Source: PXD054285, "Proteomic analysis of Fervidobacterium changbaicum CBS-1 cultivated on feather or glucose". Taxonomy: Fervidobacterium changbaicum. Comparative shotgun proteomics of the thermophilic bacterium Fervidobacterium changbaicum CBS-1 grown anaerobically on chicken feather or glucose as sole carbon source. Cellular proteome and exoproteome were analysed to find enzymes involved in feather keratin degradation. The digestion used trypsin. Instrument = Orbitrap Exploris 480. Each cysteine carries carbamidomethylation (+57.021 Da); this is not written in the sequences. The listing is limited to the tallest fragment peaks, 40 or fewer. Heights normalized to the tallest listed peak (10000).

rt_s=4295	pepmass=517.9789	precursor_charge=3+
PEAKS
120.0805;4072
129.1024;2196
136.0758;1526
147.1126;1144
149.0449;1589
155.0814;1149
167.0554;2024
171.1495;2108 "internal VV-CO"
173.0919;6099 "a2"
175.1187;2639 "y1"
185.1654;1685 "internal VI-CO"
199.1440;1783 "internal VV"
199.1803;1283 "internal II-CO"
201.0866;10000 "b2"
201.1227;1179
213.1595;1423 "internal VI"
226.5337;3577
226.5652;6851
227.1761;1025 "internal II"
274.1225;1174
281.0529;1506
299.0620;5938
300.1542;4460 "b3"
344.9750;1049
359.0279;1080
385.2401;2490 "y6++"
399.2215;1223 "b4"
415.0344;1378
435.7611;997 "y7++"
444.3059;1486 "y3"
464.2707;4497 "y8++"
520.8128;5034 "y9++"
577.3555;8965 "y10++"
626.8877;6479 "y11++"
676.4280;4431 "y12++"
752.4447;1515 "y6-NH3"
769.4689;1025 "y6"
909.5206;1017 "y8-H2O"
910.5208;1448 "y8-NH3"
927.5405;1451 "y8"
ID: AEVVIIGTPIDLRR, firm, 99%
Modifications: none; Elemental formula: C69H122N20O20; Precursor error: +0.3 ppm; Intensity explained: 67%; Bond coverage: 9 of 13; Protein match: GTPase (CBS1_02390, A0ABX5QQP5); Specificity: one end was not made by the enzyme